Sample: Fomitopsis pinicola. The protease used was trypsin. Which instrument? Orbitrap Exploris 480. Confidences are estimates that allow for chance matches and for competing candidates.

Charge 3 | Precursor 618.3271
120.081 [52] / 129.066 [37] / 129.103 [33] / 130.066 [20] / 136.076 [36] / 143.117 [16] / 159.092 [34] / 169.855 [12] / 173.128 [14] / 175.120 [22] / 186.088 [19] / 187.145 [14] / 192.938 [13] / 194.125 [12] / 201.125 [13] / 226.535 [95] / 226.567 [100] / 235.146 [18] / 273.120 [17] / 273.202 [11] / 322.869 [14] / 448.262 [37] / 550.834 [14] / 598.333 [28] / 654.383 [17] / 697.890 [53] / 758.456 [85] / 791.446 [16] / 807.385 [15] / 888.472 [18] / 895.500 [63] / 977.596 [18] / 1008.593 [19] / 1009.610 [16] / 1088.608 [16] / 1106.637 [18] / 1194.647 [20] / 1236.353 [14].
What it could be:
1. GAGSWSIDALHGGTLLAAR 0.99
Mods: none
Neutral mass: 1851.959 Da
Fragment assignments:
b2: 129.07
imm. W: 159.09
y1: 175.12
b3: 186.09
b4: 273.12
y9++: 448.26
y13++: 654.38
y14++: 697.89
y8: 758.46
y9: 895.50
y10: 1008.59
y12: 1194.65